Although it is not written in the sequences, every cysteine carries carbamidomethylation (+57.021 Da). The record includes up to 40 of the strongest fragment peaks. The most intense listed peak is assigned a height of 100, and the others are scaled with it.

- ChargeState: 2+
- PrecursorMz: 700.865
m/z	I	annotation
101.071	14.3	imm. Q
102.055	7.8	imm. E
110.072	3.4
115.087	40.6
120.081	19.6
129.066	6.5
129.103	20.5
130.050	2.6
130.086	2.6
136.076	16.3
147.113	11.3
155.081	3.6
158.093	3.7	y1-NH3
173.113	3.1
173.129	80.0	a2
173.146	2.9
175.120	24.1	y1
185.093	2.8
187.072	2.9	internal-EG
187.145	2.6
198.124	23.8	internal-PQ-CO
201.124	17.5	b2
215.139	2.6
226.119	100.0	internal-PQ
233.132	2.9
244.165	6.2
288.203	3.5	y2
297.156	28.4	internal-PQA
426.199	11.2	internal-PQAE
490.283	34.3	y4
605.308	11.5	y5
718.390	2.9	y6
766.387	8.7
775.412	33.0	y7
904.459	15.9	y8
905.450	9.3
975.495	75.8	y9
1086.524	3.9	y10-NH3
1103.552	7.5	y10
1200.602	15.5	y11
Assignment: TVPQAEGLDAMLR [99%]
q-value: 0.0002
Organism: Sordaria macrospora
Observed mass: 1399.715 Da

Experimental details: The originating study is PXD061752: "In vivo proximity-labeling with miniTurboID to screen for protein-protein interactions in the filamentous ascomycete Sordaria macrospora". Species sampled: Sordaria macrospora. The sample: material: mycelium, biotin affinity-enriched proteins; medium: Biomalt maize medium. Cleavage enzyme: trypsin. MS instrument: Q Exactive HF. Note that fragments of known charge are reported as if singly charged.